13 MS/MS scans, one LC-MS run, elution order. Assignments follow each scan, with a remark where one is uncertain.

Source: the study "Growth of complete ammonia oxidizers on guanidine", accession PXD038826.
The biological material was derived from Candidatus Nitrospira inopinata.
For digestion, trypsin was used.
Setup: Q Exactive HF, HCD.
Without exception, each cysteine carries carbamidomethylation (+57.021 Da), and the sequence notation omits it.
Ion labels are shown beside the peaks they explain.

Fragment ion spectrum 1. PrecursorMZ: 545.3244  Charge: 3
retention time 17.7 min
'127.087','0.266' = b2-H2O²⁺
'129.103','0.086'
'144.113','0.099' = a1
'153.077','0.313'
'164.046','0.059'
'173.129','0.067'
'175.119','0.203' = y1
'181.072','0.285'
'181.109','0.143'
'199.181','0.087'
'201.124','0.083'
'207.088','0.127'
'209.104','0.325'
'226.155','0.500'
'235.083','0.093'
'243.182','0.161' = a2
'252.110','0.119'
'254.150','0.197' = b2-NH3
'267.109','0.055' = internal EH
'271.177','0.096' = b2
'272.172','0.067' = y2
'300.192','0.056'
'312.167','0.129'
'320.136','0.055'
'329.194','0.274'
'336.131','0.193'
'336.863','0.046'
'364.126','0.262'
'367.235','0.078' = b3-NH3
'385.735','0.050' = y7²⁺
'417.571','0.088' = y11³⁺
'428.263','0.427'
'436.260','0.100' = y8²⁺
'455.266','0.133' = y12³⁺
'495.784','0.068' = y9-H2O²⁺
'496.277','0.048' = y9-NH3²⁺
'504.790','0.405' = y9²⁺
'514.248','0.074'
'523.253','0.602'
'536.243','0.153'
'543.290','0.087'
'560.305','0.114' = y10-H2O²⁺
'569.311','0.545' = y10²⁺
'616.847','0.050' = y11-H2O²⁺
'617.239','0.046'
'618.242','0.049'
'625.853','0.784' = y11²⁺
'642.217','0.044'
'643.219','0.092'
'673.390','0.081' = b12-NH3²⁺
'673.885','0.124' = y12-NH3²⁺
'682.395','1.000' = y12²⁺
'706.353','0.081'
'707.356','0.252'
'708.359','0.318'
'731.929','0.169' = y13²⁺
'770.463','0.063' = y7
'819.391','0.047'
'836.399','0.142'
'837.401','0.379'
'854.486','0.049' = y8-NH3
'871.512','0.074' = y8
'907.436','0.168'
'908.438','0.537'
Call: K(carb)VIIEHTGATLRPR (0.85)
Calculated monoisotopic mass: 1632.9424 Da
Matched intensity: 43%
Species: Candidatus Nitrospira

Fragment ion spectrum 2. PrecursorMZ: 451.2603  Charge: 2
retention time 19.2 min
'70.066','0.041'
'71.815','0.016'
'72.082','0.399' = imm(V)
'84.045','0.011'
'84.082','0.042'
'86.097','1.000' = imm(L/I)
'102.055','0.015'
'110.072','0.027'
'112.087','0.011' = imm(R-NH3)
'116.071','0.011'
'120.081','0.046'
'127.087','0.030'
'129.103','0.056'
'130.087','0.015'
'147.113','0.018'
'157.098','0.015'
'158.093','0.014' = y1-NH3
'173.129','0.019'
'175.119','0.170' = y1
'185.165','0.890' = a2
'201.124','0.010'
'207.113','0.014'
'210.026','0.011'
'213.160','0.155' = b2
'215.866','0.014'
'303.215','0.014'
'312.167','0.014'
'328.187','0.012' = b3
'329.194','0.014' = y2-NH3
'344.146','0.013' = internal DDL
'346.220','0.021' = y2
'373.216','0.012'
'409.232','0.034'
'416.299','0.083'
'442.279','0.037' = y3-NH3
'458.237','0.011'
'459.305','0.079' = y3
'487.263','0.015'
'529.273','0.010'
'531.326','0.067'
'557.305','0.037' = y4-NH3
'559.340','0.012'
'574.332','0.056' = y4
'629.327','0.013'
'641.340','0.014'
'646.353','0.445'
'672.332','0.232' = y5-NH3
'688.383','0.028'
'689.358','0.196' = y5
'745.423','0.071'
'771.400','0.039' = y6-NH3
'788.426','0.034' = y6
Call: LVDDLK(carb)R (0.90)
Calculated monoisotopic mass: 900.5029 Da
Matched intensity: 73%
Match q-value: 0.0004
Species: Candidatus Nitrospira

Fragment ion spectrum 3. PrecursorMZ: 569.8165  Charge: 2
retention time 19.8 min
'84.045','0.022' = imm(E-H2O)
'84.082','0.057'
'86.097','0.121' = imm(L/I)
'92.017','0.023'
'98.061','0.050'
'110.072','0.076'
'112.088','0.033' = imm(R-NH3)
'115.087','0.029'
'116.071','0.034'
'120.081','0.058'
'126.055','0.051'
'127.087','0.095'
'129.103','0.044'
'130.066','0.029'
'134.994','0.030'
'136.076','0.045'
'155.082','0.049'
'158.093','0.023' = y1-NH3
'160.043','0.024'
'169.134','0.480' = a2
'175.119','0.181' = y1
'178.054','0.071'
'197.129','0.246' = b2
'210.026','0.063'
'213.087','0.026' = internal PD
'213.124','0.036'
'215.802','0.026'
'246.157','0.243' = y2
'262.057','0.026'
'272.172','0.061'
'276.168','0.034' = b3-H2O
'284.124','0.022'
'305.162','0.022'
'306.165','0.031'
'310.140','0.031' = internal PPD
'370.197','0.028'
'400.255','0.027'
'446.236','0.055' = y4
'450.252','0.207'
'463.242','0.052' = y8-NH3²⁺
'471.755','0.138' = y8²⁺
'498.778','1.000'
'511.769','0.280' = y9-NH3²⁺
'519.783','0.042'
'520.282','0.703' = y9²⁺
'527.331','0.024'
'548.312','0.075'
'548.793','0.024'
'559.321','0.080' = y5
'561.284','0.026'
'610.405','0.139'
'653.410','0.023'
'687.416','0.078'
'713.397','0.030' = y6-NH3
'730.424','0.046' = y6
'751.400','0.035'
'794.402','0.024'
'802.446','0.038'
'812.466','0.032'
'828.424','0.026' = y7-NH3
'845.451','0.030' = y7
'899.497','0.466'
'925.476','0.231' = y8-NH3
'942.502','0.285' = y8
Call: VPPDK(carb)LAEAR (0.90)
Calculated monoisotopic mass: 1137.6142 Da
Matched intensity: 50%
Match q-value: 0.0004
Species: Candidatus Nitrospira

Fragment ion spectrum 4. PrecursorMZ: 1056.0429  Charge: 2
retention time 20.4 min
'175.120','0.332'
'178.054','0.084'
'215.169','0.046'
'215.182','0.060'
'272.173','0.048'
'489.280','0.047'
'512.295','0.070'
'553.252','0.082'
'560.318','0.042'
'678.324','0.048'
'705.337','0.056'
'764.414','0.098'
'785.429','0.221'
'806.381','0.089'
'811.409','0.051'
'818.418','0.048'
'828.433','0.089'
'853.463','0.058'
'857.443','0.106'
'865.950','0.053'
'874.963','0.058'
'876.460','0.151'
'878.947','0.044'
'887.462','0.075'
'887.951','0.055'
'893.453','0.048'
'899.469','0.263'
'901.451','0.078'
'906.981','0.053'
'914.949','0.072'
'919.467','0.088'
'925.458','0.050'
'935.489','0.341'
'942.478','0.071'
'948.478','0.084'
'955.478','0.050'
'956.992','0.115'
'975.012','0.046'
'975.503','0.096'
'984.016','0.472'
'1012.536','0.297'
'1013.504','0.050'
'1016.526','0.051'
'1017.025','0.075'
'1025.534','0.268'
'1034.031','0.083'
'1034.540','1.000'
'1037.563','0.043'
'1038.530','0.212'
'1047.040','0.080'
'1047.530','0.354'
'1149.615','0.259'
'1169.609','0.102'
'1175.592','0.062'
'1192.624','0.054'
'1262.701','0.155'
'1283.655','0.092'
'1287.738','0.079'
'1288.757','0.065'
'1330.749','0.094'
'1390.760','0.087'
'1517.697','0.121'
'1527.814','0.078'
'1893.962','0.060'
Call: no confident match

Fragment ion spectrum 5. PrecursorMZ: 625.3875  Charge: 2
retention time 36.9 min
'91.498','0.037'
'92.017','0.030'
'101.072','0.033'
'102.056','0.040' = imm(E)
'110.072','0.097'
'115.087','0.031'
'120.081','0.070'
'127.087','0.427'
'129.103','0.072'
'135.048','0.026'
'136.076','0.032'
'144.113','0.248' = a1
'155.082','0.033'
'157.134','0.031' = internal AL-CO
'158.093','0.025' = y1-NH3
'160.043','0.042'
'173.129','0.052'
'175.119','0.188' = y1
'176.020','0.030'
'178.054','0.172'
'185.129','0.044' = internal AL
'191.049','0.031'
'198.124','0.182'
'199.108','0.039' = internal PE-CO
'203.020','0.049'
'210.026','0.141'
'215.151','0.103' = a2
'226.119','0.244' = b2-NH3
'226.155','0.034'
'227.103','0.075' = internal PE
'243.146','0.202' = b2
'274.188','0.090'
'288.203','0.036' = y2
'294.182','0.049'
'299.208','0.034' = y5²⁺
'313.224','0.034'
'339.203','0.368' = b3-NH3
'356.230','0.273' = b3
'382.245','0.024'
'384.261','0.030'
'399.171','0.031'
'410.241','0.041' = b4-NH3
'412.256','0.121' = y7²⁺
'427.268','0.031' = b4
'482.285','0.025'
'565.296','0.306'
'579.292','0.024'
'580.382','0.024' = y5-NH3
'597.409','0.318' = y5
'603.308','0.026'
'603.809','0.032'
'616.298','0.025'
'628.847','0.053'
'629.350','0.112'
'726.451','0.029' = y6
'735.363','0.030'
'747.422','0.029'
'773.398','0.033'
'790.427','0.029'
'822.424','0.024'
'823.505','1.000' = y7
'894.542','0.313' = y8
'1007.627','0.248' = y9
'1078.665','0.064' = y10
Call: K(carb)ALAPEPLVIR (0.80); or (carb)-KALAPEPLVIR (0.10)
Localization is not certain.
Species: Candidatus Nitrospira

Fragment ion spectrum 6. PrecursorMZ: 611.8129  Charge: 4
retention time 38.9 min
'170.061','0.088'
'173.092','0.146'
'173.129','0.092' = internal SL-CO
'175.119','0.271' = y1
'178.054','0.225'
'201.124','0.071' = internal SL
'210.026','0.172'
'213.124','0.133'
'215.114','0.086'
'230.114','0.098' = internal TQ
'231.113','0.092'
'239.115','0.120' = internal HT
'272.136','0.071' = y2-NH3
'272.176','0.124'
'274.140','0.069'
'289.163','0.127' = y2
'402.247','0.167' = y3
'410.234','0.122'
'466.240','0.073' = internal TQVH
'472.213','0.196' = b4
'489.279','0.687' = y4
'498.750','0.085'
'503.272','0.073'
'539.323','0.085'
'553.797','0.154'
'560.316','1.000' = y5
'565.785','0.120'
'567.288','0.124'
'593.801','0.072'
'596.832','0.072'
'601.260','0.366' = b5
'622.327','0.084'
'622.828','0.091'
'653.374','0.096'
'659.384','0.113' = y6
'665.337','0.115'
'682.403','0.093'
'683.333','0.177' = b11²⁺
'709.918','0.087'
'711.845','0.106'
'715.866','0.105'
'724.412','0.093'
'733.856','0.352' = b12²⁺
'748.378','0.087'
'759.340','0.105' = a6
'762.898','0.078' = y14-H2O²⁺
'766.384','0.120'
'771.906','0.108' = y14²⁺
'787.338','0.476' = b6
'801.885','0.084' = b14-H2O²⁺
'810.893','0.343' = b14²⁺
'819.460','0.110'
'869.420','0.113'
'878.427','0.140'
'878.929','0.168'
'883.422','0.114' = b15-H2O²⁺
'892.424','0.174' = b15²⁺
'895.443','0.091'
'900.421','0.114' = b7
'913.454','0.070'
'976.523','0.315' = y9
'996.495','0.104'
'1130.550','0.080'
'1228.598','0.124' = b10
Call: RAEDEWITQVHTPGYVASLNR selected as M+2 (0.99)
Calculated monoisotopic mass: 2441.2088 Da
Matched intensity: 60%
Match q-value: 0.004
Species: Candidatus Nitrospira

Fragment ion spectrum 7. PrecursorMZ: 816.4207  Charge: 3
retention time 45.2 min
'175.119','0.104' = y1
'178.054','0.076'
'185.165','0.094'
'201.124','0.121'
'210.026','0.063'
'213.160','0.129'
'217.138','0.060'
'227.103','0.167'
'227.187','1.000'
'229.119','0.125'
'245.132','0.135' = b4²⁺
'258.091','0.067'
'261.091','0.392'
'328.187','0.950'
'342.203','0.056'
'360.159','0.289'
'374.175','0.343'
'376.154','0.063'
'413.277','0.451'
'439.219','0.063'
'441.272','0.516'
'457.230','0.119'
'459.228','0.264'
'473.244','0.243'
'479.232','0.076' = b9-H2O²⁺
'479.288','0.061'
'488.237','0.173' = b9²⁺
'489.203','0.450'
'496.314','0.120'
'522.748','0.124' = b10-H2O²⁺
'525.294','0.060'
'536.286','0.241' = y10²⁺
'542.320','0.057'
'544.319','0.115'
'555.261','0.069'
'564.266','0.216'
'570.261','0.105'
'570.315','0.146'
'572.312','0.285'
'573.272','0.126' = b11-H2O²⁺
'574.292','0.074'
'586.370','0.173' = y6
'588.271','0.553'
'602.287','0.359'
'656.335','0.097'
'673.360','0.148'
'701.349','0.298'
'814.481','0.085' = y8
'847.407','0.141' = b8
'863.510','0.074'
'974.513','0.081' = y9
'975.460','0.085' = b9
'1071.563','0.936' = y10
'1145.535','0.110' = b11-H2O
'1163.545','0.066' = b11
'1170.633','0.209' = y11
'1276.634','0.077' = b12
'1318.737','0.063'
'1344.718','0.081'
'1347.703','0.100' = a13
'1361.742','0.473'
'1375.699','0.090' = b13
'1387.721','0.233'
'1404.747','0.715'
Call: QFRGETGAQSTIVPCLDAGLGIR selected as M+1 (0.90)
Calculated monoisotopic mass: 2445.2434 Da
Matched intensity: 23%
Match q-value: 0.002
Species: Candidatus Nitrospira

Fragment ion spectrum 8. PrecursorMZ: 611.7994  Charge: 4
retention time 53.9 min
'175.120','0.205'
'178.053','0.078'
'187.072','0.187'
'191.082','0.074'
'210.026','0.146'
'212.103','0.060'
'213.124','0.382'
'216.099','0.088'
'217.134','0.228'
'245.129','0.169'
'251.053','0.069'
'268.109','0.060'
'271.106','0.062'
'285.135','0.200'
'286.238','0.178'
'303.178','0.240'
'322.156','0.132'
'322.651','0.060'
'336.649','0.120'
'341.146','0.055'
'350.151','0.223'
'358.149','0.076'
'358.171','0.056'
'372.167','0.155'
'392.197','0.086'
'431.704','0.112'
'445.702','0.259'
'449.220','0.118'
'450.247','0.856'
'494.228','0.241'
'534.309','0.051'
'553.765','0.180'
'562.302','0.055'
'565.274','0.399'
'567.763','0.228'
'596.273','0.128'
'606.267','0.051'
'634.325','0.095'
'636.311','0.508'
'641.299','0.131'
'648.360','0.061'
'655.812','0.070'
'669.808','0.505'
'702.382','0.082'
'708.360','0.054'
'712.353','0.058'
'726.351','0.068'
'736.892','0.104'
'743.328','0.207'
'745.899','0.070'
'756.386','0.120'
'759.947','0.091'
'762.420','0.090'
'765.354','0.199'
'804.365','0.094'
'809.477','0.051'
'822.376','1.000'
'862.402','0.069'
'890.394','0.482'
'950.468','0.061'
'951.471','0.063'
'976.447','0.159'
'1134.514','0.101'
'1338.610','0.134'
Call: no reliable match

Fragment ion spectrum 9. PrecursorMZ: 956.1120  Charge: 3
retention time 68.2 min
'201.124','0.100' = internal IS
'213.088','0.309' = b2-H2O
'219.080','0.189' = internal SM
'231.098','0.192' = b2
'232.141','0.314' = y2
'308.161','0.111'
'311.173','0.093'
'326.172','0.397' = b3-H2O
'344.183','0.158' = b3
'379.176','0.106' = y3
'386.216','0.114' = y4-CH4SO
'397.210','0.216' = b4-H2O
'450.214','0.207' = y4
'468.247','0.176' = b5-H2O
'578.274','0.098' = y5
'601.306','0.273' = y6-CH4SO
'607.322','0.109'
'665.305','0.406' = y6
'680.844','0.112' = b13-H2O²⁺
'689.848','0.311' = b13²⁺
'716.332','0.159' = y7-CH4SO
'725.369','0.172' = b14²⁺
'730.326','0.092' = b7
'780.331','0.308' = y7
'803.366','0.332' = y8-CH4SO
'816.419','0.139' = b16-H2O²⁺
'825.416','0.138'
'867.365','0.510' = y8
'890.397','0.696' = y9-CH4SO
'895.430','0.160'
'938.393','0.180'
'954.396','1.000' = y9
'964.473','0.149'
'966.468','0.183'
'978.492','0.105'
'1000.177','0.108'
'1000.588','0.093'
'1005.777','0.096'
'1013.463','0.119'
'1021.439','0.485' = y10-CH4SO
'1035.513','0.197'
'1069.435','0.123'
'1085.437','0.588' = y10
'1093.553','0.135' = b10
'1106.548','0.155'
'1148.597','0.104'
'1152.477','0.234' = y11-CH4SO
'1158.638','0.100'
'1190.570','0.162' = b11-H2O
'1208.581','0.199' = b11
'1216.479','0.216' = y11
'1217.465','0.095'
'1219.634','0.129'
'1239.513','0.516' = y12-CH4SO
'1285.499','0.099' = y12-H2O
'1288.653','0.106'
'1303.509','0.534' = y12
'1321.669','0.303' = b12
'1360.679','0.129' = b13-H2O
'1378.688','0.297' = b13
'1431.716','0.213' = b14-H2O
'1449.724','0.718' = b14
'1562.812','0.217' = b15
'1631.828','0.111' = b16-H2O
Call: ETIAAEDILHDLGAISMMSSDSQAM(ox)GR selected as M+1 (0.99)
Calculated monoisotopic mass: 2864.2990 Da
Matched intensity: 82%
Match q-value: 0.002
Species: Candidatus Nitrospira

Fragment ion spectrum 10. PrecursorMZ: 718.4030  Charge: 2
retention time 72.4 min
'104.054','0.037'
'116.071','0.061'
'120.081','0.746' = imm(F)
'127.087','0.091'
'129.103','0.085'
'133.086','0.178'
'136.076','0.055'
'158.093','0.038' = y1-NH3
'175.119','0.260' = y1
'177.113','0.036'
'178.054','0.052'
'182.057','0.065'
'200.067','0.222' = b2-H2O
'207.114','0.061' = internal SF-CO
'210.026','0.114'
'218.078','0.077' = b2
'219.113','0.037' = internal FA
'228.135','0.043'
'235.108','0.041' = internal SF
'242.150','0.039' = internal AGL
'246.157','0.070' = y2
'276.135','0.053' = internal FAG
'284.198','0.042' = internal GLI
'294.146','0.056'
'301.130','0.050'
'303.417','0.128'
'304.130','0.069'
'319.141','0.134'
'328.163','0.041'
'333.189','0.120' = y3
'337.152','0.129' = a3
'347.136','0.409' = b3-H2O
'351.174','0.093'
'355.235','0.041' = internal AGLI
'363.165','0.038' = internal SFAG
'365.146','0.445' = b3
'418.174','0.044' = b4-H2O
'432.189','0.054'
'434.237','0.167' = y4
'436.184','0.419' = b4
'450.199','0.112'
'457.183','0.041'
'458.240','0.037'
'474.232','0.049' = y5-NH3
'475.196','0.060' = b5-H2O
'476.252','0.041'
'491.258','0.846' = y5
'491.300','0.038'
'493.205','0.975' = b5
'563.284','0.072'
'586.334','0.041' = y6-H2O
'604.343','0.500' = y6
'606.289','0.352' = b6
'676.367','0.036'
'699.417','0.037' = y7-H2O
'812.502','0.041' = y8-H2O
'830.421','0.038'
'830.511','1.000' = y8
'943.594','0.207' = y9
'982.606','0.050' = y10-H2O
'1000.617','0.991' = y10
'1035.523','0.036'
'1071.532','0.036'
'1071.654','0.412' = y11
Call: (carb)-SSFAGLIILGTSAR (0.90)
Calculated monoisotopic mass: 1434.7831 Da
Matched intensity: 82%
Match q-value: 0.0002
Species: Candidatus Nitrospira

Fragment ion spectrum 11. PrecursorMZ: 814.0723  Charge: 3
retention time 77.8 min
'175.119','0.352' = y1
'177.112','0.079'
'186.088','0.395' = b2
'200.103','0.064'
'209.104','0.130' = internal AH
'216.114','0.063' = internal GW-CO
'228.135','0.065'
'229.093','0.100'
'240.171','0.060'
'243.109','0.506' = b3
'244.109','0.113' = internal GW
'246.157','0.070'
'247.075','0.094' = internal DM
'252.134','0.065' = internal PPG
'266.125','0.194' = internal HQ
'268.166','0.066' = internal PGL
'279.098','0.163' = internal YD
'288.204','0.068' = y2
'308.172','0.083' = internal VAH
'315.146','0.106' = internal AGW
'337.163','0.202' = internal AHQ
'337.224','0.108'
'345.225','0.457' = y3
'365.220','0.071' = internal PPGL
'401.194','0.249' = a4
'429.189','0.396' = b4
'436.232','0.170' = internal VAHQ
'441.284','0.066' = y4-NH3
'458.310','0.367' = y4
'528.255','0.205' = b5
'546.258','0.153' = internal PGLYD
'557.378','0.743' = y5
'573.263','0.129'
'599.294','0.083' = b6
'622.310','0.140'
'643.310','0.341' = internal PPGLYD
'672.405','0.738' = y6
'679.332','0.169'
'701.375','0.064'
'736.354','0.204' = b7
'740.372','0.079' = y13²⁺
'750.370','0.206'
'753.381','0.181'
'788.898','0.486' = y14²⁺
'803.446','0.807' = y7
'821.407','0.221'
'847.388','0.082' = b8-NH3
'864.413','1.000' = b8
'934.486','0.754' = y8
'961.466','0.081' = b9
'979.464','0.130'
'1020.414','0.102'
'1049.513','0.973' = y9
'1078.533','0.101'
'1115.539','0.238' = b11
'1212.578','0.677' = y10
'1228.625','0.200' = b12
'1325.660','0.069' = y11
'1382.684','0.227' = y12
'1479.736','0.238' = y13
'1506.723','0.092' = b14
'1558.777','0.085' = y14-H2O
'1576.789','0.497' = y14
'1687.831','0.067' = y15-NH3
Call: (carb)-AAGWVAHQPPGLYDMMDVLGIR (0.90)
Calculated monoisotopic mass: 2439.1828 Da
Matched intensity: 87%
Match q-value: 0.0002
Species: Candidatus Nitrospira

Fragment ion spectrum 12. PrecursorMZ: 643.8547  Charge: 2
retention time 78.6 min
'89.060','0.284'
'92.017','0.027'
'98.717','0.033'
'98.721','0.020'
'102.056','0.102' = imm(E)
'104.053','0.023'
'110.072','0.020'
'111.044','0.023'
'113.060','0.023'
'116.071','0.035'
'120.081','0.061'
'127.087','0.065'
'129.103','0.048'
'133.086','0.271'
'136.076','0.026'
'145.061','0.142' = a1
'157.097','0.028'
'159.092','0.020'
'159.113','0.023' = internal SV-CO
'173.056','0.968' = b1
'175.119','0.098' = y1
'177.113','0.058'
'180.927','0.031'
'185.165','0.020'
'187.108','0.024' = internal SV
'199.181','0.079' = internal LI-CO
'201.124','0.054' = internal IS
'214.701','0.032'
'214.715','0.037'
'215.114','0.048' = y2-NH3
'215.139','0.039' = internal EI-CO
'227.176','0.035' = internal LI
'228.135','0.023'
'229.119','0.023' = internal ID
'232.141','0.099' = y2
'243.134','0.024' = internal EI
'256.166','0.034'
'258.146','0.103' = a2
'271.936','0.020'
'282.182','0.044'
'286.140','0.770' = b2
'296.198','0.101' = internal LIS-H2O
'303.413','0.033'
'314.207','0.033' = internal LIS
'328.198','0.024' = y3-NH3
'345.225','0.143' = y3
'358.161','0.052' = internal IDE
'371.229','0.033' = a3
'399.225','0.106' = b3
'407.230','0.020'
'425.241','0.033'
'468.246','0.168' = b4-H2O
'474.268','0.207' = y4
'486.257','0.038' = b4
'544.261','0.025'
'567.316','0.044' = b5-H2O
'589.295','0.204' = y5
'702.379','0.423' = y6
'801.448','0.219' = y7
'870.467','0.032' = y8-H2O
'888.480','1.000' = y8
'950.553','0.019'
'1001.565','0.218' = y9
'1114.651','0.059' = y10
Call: (carb)-ELISVIDEIGR (0.90)
Calculated monoisotopic mass: 1285.6878 Da
Matched intensity: 80%
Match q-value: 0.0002
Species: Candidatus Nitrospira

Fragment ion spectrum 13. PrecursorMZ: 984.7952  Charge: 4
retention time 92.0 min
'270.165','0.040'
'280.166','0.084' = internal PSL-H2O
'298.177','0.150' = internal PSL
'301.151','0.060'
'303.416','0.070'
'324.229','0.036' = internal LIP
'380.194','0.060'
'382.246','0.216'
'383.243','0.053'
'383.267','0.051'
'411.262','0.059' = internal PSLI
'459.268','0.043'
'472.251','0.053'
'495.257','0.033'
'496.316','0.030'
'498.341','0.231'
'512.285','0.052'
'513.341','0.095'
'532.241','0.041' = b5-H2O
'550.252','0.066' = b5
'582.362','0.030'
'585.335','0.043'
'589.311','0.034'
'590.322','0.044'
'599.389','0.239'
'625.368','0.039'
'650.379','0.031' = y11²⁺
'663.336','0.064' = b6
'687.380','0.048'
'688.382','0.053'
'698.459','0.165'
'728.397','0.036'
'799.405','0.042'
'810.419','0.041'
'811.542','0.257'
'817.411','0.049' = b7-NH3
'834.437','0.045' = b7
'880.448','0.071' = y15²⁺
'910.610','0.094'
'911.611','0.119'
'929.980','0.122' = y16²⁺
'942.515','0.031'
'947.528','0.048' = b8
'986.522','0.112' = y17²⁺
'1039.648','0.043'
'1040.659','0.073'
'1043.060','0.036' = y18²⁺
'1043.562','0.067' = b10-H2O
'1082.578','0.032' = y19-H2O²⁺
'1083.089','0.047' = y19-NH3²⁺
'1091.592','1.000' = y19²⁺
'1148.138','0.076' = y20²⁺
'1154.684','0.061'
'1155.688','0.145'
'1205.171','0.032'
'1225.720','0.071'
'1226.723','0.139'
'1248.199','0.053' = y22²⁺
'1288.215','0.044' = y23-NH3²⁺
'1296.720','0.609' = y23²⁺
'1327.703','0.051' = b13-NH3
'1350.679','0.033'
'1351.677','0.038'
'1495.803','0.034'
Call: AYDSLIK(carb)IGGPSVPSLIPLLVSEEDEIRQAATEILR (0.40)